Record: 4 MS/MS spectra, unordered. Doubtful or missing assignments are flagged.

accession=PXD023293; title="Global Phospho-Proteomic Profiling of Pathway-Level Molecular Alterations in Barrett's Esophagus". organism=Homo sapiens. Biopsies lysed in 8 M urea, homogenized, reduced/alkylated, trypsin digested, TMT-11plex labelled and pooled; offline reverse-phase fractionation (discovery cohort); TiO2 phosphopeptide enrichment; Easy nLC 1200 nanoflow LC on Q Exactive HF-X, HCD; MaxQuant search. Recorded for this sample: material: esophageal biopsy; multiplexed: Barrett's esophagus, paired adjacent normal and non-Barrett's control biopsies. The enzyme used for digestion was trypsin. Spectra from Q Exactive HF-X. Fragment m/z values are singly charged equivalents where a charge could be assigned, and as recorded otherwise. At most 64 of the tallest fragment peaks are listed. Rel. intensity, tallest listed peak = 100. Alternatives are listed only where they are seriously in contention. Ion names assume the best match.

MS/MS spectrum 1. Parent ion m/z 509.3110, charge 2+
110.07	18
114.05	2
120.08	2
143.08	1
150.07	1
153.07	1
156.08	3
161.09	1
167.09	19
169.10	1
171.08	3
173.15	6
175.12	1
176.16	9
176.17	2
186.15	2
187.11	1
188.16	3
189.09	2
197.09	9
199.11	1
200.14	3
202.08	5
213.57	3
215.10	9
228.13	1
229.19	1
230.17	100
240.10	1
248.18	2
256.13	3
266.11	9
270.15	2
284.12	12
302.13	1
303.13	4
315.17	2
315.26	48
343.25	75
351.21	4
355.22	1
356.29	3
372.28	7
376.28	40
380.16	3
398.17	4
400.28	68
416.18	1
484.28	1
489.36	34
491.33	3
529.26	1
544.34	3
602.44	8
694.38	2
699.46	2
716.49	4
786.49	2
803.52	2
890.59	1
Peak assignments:
376.28,y1 +K[TMT6plex]
489.36,y2 +L
602.44,y3 +L
716.49,y4 +N
803.52,y5 +S
114.05,b1 +[Acetyl]-A
215.10,b2 +T
302.13,b3 +S
416.18,b4 +N
529.26,b5 +L
699.46,y4-NH3
786.49,y5-NH3
197.09,b2-H2O
284.12,b3-H2O
398.17,b4-H2O
187.11,a2
303.13,int. TSN
315.17,int. SNL
230.17,tag ion
Leading candidate: [Acetyl]-ATSNLLK[TMT6plex] (probable, 90%)
Elemental formula: C42[13C]4H81N10[15N]O14

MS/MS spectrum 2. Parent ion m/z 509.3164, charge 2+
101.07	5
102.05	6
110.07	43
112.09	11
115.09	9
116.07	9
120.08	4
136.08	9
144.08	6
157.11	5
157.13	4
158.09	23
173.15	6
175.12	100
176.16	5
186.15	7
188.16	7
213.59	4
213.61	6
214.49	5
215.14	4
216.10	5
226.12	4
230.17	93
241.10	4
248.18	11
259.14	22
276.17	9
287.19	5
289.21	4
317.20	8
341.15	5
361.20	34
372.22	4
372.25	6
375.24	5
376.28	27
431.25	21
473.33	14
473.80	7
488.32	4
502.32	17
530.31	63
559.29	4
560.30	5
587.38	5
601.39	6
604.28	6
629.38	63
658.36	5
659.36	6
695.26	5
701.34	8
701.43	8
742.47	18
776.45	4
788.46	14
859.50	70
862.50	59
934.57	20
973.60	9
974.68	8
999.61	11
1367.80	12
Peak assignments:
175.12,y1 +R
276.17,y2 +T
488.32,y4 +VI
587.38,y5 +V
701.43,y6 +N
317.20,b1 +[TMT6plex]-S
431.25,b2 +N
530.31,b3 +V
629.38,b4 +V
742.47,b5 +I
157.11,y1-H2O
158.09,y1-NH3
259.14,y2-NH3
372.22,y3-NH3
289.21,a1
502.32,a3
601.39,a4
112.09,immonium R-NH3
230.17,tag ion
Leading candidate: [TMT6plex]-SNVVITR (probable, 85%)
Elemental formula: C41[13C]4H81N12[15N]O13

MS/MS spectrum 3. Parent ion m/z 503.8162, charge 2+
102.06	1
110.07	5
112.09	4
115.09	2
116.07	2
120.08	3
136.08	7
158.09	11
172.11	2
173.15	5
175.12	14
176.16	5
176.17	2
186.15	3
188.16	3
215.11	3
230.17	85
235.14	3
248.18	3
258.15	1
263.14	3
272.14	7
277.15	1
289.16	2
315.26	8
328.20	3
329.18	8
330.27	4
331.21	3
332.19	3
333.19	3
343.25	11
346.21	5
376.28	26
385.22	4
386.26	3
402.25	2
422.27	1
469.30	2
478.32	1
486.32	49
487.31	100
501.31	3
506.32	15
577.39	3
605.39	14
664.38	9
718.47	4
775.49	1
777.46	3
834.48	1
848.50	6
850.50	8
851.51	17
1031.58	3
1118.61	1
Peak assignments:
175.12,y1 +R
289.16,y3 +GG
402.25,y4 +L
501.31,y5 +V
664.38,y6 +Y
343.25,b1 +[TMT6plex]-I
506.32,b2 +Y
605.39,b3 +V
718.47,b4 +L
775.49,b5 +G
158.09,y1-NH3
215.11,y2-NH3
272.14,y3-NH3
385.22,y4-NH3
315.26,a1
478.32,a2
577.39,a3
112.09,immonium R-NH3
136.08,immonium Y
230.17,tag ion
Leading candidate: [TMT6plex]-IYVLGGR (possible, 45%); alternatively [TMT6plex]-LYVIGGR (possible, 45%)

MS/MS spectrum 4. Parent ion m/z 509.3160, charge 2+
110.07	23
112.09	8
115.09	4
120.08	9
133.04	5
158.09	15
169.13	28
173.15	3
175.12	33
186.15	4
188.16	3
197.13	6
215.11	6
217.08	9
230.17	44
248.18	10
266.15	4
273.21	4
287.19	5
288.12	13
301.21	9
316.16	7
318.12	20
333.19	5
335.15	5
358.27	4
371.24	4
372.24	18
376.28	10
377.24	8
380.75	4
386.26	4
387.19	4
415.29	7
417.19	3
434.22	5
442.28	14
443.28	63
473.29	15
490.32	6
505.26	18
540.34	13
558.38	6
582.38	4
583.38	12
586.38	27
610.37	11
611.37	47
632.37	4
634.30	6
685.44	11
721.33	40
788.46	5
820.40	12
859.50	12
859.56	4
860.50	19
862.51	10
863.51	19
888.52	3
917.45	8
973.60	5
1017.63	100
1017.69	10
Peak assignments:
175.12,y1 +R
333.19,y3 +TG
632.37,y6 +SLV
287.19,b1 +[TMT6plex]-G
386.26,b2 +V
473.29,b3 +S
586.38,b4 +L
685.44,b5 +V
158.09,y1-NH3
215.11,y2-NH3
316.16,y3-NH3
358.27,a2
558.38,a4
1017.63,parent
112.09,immonium R-NH3
230.17,tag ion
Leading candidate: [TMT6plex]-GVSLVTGR (likely, 65%)